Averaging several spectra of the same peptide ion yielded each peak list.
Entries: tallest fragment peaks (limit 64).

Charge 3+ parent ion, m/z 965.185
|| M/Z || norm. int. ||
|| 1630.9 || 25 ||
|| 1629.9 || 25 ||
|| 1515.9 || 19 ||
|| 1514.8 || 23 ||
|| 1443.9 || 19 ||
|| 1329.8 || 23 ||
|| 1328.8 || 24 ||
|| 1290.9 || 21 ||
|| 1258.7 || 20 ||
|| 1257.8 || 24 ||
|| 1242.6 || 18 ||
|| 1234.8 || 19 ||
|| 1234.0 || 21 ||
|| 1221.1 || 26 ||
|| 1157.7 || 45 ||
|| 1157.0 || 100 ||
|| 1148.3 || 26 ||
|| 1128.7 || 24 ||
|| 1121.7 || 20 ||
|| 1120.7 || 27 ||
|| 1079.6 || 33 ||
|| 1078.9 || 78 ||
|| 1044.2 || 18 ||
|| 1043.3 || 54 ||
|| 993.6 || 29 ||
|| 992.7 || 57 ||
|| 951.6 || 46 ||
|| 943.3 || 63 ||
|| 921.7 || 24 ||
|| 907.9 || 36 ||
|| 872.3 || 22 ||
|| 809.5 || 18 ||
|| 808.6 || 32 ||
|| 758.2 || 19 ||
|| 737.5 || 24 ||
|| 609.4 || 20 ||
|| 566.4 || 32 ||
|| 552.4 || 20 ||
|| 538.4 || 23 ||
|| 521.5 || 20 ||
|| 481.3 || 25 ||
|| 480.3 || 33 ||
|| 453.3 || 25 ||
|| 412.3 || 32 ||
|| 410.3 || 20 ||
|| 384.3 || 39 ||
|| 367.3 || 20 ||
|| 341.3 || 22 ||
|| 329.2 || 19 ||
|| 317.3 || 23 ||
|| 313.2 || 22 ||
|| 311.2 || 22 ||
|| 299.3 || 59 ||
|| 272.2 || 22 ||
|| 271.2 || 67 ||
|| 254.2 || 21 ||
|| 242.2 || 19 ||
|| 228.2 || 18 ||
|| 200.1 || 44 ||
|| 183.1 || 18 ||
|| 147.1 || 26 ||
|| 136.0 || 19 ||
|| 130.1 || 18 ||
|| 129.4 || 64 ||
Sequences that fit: {"AAGVLK[Acetyl]GVATVAALDADAHQALAQEYGIK": "99%"}
Modified residues: acetylation on K6 | Monoisotopic mass: 2892.5345 Da | Intensity explained: 62% | Bond coverage: 23 of 28 | Order not shown by the fragments: A1-G3, G7-V8, T10-V11, G27-I28
Labelled peaks: 1157.0 [y23^2]; 1078.9 [y21^2]; 271.2 [a4]; 943.3 [y18^2]; 299.3 [b4]; 992.7 [y9 or y19^2]; 1043.3 [y20^2]; 951.6 [b20^2]; 200.1 [b3]; 384.3 [a5]; 907.9 [y17^2]; 480.3 [y4]; 808.6 [y7]; 412.3 [b5]; 1120.7 [y10]; 147.1 [y1]; 1630.9 [y15 isotope]; 1629.9 [y15]; 1328.8 [y12]; 921.7 [y8]; 737.5 [y6]; 1257.8 [y11]; 1329.8 [y12 isotope]; 317.3 [y3]; 1514.8 [y14]; 872.3 [y16^2]; 1121.7 [y10 isotope]; 1258.7 [y11 isotope]; 609.4 [y5]; 136.0 [imm(Y)]; 242.2 [y2-H2O]; 1515.9 [y14 isotope]; 1443.9 [y13]; 758.2 [y14^2]

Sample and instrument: The material is from Zea mays. Precursor fragmentation: HCD. Fragment tolerance: 0.5 m/z.